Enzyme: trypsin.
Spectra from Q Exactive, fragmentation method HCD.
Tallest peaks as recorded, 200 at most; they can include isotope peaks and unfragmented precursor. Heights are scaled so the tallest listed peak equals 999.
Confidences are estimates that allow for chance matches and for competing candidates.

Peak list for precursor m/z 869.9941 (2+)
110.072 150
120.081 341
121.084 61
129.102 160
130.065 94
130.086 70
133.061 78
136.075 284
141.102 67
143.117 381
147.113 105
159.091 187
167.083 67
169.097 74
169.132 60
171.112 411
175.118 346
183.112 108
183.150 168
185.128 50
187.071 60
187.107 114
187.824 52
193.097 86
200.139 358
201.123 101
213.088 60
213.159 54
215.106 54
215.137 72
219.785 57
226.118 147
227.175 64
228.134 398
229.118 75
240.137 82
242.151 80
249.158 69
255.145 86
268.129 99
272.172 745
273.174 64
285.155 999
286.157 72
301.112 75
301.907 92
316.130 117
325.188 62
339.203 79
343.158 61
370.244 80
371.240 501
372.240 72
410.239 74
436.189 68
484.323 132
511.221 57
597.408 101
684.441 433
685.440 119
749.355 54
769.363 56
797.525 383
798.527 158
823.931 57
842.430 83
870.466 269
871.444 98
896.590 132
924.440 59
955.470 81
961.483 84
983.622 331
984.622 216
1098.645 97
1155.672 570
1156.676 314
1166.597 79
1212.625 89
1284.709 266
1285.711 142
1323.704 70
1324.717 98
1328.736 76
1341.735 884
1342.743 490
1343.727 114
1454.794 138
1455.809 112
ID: GINLGEGDSVISLIVPR 99%
Modifications: none; Chemical formula: C76H131N21O25; Monoisotopic mass: 1737.9625 Da; Error: +6.4 ppm; Bond coverage: 15 of 16; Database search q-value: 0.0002; Observed mass: 1737.974 Da; Order not fixed by the main ion series: G1-I2
Peak assignments: 285.16 b3 | 1341.74 y13 | 272.17 y2 | 1155.67 y11 | 371.24 y3 | 1342.74 y13 13C | 684.44 y6 | 171.11 b2 | 228.13 int IN | 797.53 y7 | 143.12 a2 | 200.14 int IN-CO | 175.12 y1 | 983.62 y9 | 1156.68 y11 13C | 1284.71 y12 | 984.62 y9 13C | 798.53 y7 13C | 1285.71 y12 13C | 896.59 y8 | 484.32 y4 | 685.44 y6 13C | 187.11 int SV | 183.11 int IS-H2O | 597.41 y5 | 201.12 int IS | 268.13 b3-NH3 | 1324.72 y13-NH3 | 1098.65 y10 | 255.15 y2-NH3 | 169.10 int SV-H2O | 372.24 y3 13C | 286.16 b3 13C | 227.18 int LI | 273.17 y2 13C | 187.07 int GE | 924.44 b10-H2O | 213.16 int VI